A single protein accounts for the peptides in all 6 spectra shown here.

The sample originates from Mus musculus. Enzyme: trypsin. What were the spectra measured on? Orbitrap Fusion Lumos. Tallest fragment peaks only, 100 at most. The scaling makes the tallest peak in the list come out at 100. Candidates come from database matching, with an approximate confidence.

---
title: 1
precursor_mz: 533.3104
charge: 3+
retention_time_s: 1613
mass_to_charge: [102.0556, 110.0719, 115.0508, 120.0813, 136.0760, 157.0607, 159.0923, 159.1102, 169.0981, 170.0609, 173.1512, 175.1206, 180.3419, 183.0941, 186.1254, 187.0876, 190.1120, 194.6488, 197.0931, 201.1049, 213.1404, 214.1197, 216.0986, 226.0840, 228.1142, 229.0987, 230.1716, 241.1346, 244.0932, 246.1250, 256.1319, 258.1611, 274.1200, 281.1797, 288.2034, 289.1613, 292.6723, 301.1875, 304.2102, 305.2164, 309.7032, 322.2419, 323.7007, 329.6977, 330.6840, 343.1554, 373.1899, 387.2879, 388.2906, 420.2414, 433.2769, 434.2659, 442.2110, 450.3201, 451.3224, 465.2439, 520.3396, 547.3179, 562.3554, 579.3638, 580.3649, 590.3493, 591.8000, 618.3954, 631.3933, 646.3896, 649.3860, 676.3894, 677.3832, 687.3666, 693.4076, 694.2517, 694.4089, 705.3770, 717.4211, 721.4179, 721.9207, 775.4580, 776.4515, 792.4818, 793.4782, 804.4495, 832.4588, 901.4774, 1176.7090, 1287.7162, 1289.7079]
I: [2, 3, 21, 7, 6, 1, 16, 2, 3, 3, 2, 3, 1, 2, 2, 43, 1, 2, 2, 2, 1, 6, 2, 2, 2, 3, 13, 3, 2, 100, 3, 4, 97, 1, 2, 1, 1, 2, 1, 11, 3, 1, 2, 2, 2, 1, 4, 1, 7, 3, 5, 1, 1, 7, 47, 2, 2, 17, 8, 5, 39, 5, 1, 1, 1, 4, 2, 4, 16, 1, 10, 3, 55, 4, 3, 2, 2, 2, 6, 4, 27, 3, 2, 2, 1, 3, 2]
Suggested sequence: [TMTpro]-QNVADSVEK[TMTpro]
Confidence in the match: 99%
Marked peaks:
| m/z | ion |
|---|---|
| 451.3224 | y1 +K[TMTpro] |
| 580.3649 | y2 +E |
| 433.2769 | b1 +[TMTpro]-Q |
| 547.3179 | b2 +N |
| 646.3896 | b3 +V |
| 717.4211 | b4 +A |
| 832.4588 | b5 +D |
| 562.3554 | y2-H2O |
| 901.4774 | b6-H2O |
| 618.3954 | a3 |
| 102.0556 | imm. E |
| 305.2164 | tag ion |

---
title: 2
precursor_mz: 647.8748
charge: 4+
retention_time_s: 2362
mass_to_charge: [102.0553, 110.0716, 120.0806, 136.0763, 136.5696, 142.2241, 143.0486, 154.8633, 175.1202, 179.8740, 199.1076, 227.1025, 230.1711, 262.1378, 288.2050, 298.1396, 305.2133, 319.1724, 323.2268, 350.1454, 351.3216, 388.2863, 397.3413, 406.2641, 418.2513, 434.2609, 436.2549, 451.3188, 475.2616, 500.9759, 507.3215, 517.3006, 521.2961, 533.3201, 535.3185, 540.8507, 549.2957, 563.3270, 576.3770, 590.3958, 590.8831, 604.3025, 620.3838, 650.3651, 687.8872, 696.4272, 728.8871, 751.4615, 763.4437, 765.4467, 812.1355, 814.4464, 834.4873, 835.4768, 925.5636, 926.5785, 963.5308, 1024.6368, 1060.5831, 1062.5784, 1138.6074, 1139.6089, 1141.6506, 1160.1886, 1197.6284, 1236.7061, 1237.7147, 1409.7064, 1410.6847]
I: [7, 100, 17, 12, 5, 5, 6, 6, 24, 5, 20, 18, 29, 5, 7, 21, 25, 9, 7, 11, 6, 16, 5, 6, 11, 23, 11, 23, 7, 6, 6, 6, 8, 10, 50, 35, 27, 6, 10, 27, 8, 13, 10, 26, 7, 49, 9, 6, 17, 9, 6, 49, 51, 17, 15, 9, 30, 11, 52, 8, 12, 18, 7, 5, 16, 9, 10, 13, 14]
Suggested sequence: [TMTpro]-ETIK[TMTpro]VPDHPEALSFQIR
Confidence in the match: 99%
Marked peaks:
| m/z | ion |
|---|---|
| 175.1202 | y1 +R |
| 288.2050 | y2 +I |
| 563.3270 | y4 +FQ |
| 650.3651 | y5 +S |
| 763.4437 | y6 +L |
| 834.4873 | y7 +A |
| 963.5308 | y8 +E |
| 1060.5831 | y9 +P |
| 1197.6284 | y10 +H |
| 1409.7064 | y12 +PD |
| 434.2609 | b1 +[TMTpro]-E |
| 540.8507 | b4²⁺ +TIK[TMTpro] |
| 696.4272 | b7²⁺ +VPD |
| 517.3006 | b2-H2O |
| 406.2641 | a1 |
| 199.1076 | int PE-CO |
| 227.1025 | int PE |
| 298.1396 | int PEA |
| 350.1454 | int PDH |
| 102.0553 | imm. E |
| 110.0716 | imm. H |
| 120.0806 | imm. F |
| 305.2133 | tag ion |

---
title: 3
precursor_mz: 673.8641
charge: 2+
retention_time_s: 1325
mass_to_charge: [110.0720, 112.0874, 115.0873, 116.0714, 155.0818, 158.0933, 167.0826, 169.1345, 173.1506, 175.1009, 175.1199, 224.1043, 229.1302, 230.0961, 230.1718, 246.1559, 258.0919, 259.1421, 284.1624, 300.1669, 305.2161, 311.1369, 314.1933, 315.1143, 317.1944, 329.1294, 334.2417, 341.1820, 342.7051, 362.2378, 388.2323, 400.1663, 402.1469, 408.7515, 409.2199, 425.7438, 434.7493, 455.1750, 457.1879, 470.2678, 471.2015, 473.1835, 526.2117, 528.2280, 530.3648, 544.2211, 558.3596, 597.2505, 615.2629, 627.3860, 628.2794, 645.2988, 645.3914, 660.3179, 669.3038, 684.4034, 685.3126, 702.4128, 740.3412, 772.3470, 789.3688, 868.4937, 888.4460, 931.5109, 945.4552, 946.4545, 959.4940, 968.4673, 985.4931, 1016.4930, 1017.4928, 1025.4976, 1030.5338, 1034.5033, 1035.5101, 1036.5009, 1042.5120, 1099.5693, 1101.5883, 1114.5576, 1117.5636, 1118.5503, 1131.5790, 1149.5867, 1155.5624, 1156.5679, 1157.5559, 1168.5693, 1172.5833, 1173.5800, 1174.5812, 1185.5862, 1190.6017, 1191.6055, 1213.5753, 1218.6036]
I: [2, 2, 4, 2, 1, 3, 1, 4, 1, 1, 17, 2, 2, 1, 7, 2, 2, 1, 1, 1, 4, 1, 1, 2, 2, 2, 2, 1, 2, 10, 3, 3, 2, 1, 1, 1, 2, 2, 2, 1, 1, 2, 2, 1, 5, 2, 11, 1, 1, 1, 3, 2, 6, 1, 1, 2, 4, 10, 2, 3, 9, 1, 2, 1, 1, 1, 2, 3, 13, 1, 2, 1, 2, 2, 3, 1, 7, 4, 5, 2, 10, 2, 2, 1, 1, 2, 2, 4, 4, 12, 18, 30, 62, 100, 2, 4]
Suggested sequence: [TMTpro]-GPVSGPC[Carbamidomethyl]AAAR
Confidence in the match: 99%
Marked peaks:
| m/z | ion |
|---|---|
| 175.1199 | y1 +R |
| 246.1559 | y2 +A |
| 317.1944 | y3 +A |
| 388.2323 | y4 +A |
| 789.3688 | y8 |
| 888.4460 | y9 +V |
| 985.4931 | y10 +P |
| 362.2378 | b1 +[TMTpro]-G |
| 558.3596 | b3 +PV |
| 645.3914 | b4 +S |
| 702.4128 | b5 +G |
| 959.4940 | b7 +PC[Carbamidomethyl] |
| 1030.5338 | b8 +A |
| 158.0933 | y1-NH3 |
| 229.1302 | y2-NH3 |
| 300.1669 | y3-NH3 |
| 685.3126 | y7-NH3 |
| 772.3470 | y8-NH3 |
| 968.4673 | y10-NH3 |
| 627.3860 | b4-H2O |
| 684.4034 | b5-H2O |
| 334.2417 | a1 |
| 530.3648 | a3 |
| 284.1624 | int PVS |
| 315.1143 | int GPC[Carbamidomethyl] |
| 329.1294 | int PC[Carbamidomethyl]A |
| 341.1820 | int PVSG |
| 400.1663 | int PC[Carbamidomethyl]AA |
| 402.1469 | int SGPC[Carbamidomethyl] |
| 471.2015 | int PC[Carbamidomethyl]AAA |
| 112.0874 | imm. R-NH3 |
| 305.2161 | tag ion |

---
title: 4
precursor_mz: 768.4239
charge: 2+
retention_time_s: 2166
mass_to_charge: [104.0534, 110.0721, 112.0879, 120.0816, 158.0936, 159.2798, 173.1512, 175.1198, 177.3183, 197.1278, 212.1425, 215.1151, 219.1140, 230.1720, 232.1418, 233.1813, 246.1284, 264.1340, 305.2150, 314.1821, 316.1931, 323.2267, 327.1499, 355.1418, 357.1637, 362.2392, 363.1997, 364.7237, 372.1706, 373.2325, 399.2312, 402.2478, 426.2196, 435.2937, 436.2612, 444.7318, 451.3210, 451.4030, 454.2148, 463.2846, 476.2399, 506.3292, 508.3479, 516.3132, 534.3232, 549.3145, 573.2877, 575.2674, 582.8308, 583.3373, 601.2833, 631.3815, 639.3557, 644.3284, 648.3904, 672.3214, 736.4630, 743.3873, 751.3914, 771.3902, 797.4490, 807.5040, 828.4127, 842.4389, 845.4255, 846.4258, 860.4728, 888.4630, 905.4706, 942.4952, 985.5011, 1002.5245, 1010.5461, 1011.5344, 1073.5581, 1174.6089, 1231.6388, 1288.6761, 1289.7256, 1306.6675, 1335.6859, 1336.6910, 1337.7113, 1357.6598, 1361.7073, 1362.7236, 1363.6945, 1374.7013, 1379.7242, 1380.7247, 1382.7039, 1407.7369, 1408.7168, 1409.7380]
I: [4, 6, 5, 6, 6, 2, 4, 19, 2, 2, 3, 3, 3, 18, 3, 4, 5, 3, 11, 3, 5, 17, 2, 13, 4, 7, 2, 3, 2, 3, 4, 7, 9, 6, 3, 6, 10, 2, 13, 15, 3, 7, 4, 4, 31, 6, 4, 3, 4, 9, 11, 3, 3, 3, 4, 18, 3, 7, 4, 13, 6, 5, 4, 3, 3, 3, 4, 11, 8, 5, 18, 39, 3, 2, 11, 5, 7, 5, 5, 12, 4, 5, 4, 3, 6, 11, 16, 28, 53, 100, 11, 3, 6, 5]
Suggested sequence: [TMTpro]-GTAPPC[Carbamidomethyl]VFAVGR
Confidence in the match: 99%
Marked peaks:
| m/z | ion |
|---|---|
| 175.1198 | y1 +R |
| 232.1418 | y2 +G |
| 402.2478 | y4 +AV |
| 549.3145 | y5 +F |
| 648.3904 | y6 +V |
| 905.4706 | y8 +PC[Carbamidomethyl] |
| 1002.5245 | y9 +P |
| 1073.5581 | y10 +A |
| 1174.6089 | y11 +T |
| 362.2392 | b1 +[TMTpro]-G |
| 463.2846 | b2 +T |
| 534.3232 | b3 +A |
| 631.3815 | b4 +P |
| 888.4630 | b6 +PC[Carbamidomethyl] |
| 158.0936 | y1-NH3 |
| 215.1151 | y2-NH3 |
| 314.1821 | y3-NH3 |
| 444.7318 | y8-NH3²⁺ |
| 985.5011 | y9-NH3 |
| 516.3132 | b3-H2O |
| 435.2937 | a2 |
| 506.3292 | a3 |
| 357.1637 | int PC[Carbamidomethyl]V |
| 454.2148 | int PPC[Carbamidomethyl]V |
| 575.2674 | int PC[Carbamidomethyl]VFA |
| 601.2833 | int PPC[Carbamidomethyl]VF |
| 672.3214 | int PPC[Carbamidomethyl]VFA |
| 112.0879 | imm. R-NH3 |
| 120.0816 | imm. F |
| 305.2150 | tag ion |

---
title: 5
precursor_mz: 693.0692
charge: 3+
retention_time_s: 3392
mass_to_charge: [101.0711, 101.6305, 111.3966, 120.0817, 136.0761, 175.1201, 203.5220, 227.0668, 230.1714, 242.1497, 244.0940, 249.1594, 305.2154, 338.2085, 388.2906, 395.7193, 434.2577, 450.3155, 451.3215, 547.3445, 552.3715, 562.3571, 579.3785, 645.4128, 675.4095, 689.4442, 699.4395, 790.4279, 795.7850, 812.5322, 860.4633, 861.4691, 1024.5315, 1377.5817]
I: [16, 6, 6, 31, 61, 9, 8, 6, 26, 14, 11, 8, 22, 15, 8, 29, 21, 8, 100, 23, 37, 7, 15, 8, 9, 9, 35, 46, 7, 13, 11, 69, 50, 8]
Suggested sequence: [TMTpro]-EIQDAYLQLFTK[TMTpro]
Confidence in the match: 99%
Marked peaks:
| m/z | ion |
|---|---|
| 451.3215 | y1 +K[TMTpro] |
| 552.3715 | y2 +T |
| 699.4395 | y3 +F |
| 812.5322 | y4 +L |
| 434.2577 | b1 +[TMTpro]-E |
| 547.3445 | b2 +I |
| 675.4095 | b3 +Q |
| 790.4279 | b4 +D |
| 861.4691 | b5 +A |
| 1024.5315 | b6 +Y |
| 242.1497 | int IQ |
| 244.0940 | int QD |
| 101.0711 | imm. Q |
| 120.0817 | imm. F |
| 136.0761 | imm. Y |
| 305.2154 | tag ion |

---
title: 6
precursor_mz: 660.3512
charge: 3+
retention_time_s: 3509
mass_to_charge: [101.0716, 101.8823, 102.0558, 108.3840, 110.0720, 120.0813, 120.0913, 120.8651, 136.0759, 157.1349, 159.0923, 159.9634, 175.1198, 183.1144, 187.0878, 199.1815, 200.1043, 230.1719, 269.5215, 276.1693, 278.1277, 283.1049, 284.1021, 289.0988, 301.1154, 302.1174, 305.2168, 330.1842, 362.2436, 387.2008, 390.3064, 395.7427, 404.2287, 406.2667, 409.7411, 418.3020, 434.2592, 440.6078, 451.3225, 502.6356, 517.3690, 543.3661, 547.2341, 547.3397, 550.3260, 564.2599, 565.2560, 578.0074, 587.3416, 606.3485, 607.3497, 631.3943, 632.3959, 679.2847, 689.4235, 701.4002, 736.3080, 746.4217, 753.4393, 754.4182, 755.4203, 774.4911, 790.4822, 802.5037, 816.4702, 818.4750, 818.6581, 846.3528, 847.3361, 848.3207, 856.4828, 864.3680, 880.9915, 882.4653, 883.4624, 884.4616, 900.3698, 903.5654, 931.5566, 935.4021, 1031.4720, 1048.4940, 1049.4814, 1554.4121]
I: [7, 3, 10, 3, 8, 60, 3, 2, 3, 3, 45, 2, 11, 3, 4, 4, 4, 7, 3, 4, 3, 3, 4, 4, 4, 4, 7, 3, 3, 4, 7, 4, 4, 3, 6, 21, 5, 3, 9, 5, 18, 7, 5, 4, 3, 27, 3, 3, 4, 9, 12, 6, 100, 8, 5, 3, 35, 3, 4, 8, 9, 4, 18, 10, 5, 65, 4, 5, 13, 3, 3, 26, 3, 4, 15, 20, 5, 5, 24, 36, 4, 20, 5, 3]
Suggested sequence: [TMTpro]-LVDWLLAQGDC[Carbamidomethyl]QTR
Confidence in the match: 99%
Marked peaks:
| m/z | ion |
|---|---|
| 175.1198 | y1 +R |
| 276.1693 | y2 +T |
| 404.2287 | y3 +Q |
| 564.2599 | y4 +C[Carbamidomethyl] |
| 679.2847 | y5 +D |
| 736.3080 | y6 +G |
| 864.3680 | y7 +Q |
| 935.4021 | y8 +A |
| 1048.4940 | y9 +L |
| 418.3020 | b1 +[TMTpro]-L |
| 517.3690 | b2 +V |
| 632.3959 | b3 +D |
| 818.4750 | b4 +W |
| 931.5566 | b5 +L |
| 387.2008 | y3-NH3 |
| 547.2341 | y4-NH3 |
| 846.3528 | y7-H2O |
| 847.3361 | y7-NH3 |
| 1031.4720 | y9-NH3 |
| 390.3064 | a1 |
| 790.4822 | a4 |
| 903.5654 | a5 |
| 200.1043 | int AQ |
| 289.0988 | int C[Carbamidomethyl]Q |
| 301.1154 | int QGD |
| 302.1174 | int DW |
| 101.0716 | imm. Q |
| 159.0923 | imm. W |
| 305.2168 | tag ion |

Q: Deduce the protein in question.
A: Phosphatidylinositol 3,4,5-trisphosphate-dependent Rac exchanger 1 protein (Prex1, Q69ZK0).